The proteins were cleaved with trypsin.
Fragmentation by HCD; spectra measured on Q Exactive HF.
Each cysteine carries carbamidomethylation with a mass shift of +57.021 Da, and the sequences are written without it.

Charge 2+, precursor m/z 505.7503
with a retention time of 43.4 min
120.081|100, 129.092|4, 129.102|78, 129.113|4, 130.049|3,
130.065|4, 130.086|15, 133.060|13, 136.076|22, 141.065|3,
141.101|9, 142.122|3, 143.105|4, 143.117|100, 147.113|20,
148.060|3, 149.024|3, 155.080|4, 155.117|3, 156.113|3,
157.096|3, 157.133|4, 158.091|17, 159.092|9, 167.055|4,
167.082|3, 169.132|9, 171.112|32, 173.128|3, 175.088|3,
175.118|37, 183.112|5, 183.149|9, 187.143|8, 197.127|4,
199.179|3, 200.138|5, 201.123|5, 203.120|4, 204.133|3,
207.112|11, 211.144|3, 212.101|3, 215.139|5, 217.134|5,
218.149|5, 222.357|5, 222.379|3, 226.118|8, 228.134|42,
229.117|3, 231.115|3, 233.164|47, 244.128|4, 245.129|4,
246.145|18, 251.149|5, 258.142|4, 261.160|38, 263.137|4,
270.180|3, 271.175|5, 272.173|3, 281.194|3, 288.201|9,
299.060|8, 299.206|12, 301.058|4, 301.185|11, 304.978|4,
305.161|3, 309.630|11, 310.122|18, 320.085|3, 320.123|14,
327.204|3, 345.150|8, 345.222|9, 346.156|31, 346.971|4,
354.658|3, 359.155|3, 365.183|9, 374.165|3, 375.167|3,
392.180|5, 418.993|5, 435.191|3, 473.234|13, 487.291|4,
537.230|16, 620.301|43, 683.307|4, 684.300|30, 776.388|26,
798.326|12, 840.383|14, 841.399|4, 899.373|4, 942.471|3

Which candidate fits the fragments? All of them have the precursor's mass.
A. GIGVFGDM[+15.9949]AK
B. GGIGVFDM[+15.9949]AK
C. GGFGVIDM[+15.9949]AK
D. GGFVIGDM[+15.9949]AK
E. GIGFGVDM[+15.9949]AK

Best fit: A

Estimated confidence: very strong
Assigned peaks: 143.117: a2; 120.081: Imm-F; 129.102: y1-H2O; 620.301: y6-CH4SO; 228.134: b3; 171.112: b2; 684.300: y6; 776.388: y8-CH4SO; 147.113: y1; 537.230: y5; 130.086: y1-NH3; 320.123: internal-FGD; 840.383: y8; 473.234: y5-CH4SO; 299.206: a4; 301.185: y3-CH4SO; 365.183: y3; 201.123: y2-NH3; 200.138: a3; 218.149: y2; 327.204: b4; 270.180: internal-IGV